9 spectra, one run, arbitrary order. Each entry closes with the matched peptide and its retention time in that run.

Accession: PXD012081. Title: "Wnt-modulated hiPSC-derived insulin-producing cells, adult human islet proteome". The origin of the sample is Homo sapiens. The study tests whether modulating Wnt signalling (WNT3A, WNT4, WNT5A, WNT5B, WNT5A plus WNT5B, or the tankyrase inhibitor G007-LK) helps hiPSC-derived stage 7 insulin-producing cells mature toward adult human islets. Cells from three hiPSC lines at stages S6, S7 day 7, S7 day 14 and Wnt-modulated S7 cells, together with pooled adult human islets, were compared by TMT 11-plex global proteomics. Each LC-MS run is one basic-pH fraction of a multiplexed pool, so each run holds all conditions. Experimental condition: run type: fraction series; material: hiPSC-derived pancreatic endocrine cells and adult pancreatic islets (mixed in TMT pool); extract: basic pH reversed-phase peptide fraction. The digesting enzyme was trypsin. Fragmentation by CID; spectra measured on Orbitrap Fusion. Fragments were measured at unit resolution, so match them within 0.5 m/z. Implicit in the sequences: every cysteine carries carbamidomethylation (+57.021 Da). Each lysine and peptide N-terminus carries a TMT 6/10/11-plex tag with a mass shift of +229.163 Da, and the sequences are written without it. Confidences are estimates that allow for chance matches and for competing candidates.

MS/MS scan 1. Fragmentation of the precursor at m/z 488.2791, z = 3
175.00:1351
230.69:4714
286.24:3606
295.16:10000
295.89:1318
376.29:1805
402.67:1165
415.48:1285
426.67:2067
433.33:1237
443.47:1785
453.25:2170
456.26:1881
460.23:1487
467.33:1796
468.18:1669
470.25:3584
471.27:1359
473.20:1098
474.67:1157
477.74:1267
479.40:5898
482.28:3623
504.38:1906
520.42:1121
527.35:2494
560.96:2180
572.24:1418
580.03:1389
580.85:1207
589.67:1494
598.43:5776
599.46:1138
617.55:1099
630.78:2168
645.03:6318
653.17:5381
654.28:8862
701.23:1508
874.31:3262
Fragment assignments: 295.16 is y(4) 2+, 645.03 is b(9) 2+, 598.43 is b(4), 230.69 is y(3) 2+, 482.28 is precursor-H2O 3+, 527.35 is b(3), 560.96 is y(9) 2+, 504.38 is y(8) 2+, 456.26 is b(2), 460.23 is y(3), 572.24 is y(4)-NH3, 175.00 is y(1), 433.33 is y(6) 2+, 599.46 is b(4) isotope
Likeliest peptide: LLAAFEERER [99%]
Recorded at 91.6 min

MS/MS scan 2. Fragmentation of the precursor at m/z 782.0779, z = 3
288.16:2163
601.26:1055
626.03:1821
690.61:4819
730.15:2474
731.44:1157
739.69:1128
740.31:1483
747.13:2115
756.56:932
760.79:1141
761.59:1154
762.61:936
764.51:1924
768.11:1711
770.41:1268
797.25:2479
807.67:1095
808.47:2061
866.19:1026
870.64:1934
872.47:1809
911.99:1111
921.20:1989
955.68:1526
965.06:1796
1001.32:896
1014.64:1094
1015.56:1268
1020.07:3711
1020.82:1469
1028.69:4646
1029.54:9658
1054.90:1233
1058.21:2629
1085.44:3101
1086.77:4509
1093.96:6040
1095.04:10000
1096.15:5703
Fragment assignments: 690.61 is b(7) 2+, 1028.69 is b(13) 2+, 1020.07 is b(13)-H2O 2+, 1085.44 is b(14) 2+, 797.25 is b(9) 2+, 730.15 is b(4), 288.16 is y(2), 921.20 is b(11) 2+, 870.64 is b(10) 2+, 626.03 is b(6) 2+, 872.47 is y(12) 2+, 740.31 is b(8) 2+, 911.99 is b(11)-H2O 2+, 807.67 is y(11) 2+, 601.26 is b(3), 866.19 is y(7), 1001.32 is y(14) 2+
Likeliest peptide: NQEEYKEVNFTSELR [99%]
Recorded at 89.7 min

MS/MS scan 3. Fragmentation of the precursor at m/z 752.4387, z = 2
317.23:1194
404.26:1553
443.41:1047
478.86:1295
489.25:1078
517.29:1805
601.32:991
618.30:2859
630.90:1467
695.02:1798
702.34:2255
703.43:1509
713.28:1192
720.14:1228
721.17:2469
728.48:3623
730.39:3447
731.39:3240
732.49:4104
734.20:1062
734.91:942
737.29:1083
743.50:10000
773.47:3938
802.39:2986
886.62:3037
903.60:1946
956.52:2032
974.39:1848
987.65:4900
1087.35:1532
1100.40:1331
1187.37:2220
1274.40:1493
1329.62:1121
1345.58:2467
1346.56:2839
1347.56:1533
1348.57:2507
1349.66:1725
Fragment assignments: 743.50 is precursor-H2O 2+, 987.65 is y(9), 773.47 is y(7), 886.62 is y(8), 802.39 is b(6), 618.30 is b(4), 702.34 is y(6), 956.52 is b(8)-H2O, 903.60 is b(7), 974.39 is b(8), 517.29 is b(3), 404.26 is b(2), 1100.40 is y(10), 317.23 is b(1), 713.28 is b(5)-H2O, 1329.62 is b(11), 489.25 is a(3), 601.32 is y(5)
Likeliest peptide: SSLTLATAINQR [99%]
Recorded at 80.4 min

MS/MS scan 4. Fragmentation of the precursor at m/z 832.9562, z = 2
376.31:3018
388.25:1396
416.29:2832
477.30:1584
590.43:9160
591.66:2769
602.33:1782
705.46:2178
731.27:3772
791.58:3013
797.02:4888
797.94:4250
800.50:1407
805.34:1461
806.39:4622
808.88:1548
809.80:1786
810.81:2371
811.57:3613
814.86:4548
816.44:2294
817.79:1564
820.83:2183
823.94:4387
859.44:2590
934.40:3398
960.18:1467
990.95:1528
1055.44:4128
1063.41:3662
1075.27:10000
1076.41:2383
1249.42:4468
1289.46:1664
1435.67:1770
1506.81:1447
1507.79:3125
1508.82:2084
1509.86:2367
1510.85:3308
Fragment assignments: 1075.27 is b(6), 590.43 is y(3), 806.39 is y(5), 1249.42 is y(8), 823.94 is precursor-H2O 2+, 731.27 is b(3), 1063.41 is y(7), 934.40 is y(6), 376.31 is y(1), 416.29 is b(1), 859.44 is b(4), 1076.41 is b(6) isotope, 705.46 is y(4), 602.33 is b(2), 1289.46 is b(8), 477.30 is y(2), 960.18 is b(5), 388.25 is a(1)
Likeliest peptide: WWEQTDLTK [99%]
Recorded at 126.6 min

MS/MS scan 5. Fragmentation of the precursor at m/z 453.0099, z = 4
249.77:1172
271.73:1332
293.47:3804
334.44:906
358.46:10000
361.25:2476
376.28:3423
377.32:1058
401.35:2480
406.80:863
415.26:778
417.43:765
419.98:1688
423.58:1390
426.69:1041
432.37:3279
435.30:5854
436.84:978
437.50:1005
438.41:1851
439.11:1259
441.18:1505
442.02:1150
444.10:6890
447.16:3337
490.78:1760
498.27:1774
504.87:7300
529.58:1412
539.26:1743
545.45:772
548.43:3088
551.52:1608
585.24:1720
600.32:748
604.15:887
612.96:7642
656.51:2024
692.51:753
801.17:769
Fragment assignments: 612.96 is b(7) 2+, 504.87 is b(5) 2+, 401.35 is y(6) 2+, 361.25 is y(2), 656.51 is b(8) 2+, 498.27 is y(3), 585.24 is y(4), 249.77 is y(3) 2+, 406.80 is b(3) 2+, 801.17 is y(6)
Likeliest peptide: KQPPVSESHWR [99%]
Recorded at 36.1 min

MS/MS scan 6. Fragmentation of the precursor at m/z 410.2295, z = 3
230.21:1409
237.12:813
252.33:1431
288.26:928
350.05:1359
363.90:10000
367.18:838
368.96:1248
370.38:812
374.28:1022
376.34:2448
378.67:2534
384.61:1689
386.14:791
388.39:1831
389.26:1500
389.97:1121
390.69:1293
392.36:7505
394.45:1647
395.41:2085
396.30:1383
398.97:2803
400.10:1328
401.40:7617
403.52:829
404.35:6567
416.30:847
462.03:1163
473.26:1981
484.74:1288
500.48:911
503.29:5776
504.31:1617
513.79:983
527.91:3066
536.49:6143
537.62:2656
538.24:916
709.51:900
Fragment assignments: 363.90 is b(4) 2+, 404.35 is precursor-H2O 3+, 503.29 is y(5), 527.91 is b(8) 2+, 378.67 is y(7) 2+, 473.26 is b(2), 504.31 is y(5) isotope, 252.33 is y(5) 2+, 416.30 is b(1)
Likeliest peptide: WGPRPGSSR [95%]
Recorded at 25.7 min

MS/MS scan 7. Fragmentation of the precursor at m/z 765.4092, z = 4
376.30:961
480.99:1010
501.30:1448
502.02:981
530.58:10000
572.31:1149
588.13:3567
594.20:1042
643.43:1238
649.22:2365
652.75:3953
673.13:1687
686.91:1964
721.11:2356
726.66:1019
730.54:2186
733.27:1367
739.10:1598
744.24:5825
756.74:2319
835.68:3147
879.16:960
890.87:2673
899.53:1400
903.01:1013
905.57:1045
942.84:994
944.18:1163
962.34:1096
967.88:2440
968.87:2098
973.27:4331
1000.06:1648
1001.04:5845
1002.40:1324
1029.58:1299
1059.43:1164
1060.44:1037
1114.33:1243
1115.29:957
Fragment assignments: 530.58 is y(6) 2+, 744.24 is b(5), 973.27 is y(13) 2+, 652.75 is y(8) 2+, 588.13 is y(7) 2+, 835.68 is y(11) 2+, 673.13 is b(4), 733.27 is y(2), 1002.40 is y(5), 1029.58 is y(14) 2+, 1114.33 is b(8), 1059.43 is y(6), 905.57 is y(20) 3+ or y(4), 942.84 is b(14) 2+, 1115.29 is b(8) isotope
Likeliest peptide: DQVTAQEIFQDNHEDGPTAKK [99%]
Recorded at 86.4 min

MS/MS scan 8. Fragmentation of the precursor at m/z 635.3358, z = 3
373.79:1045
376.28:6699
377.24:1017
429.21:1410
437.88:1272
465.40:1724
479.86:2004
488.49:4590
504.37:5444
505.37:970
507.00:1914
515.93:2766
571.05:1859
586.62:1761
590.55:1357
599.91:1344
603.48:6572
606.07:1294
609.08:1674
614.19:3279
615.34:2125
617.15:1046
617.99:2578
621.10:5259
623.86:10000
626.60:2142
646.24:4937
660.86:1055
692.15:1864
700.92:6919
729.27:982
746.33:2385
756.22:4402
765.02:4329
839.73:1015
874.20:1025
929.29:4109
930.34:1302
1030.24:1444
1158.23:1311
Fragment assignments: 700.92 is b(10) 2+, 376.28 is y(1), 504.37 is y(2), 646.24 is b(4), 488.49 is y(6) 2+, 765.02 is b(11) 2+, 929.29 is b(6), 614.19 is y(3)-H2O, 515.93 is b(7) 2+, 746.33 is y(4), 465.40 is b(6) 2+, 1030.24 is b(7), 930.34 is b(6) isotope, 437.88 is y(5) 2+, 373.79 is y(4) 2+, 874.20 is y(5), 377.24 is y(1) isotope, 729.27 is y(4)-NH3, 505.37 is y(2) isotope
Likeliest peptide: SAEEPWTQNQQK [99%]
Recorded at 46.3 min

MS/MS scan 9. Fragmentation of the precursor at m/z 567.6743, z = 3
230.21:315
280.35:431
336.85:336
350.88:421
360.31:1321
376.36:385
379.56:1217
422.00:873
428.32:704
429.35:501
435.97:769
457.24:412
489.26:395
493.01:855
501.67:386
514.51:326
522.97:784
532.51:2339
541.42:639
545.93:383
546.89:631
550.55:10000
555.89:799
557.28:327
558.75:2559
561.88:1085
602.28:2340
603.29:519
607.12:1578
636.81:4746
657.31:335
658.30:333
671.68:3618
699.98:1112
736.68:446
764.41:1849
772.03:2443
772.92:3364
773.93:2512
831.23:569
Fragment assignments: 550.55 is b(6) 2+, 671.68 is b(8) 2+, 602.28 is y(5), 764.41 is b(10) 2+, 607.12 is b(7) 2+, 360.31 is y(3), 379.56 is b(3) 2+, 699.98 is b(9) 2+, 561.88 is precursor-H2O 3+, 493.01 is b(5) 2+, 435.97 is b(4) 2+, 831.23 is y(7), 603.29 is y(5) isotope, 489.26 is y(4)
Likeliest peptide: KLGINDIEGQR [99%]
Recorded at 63.9 min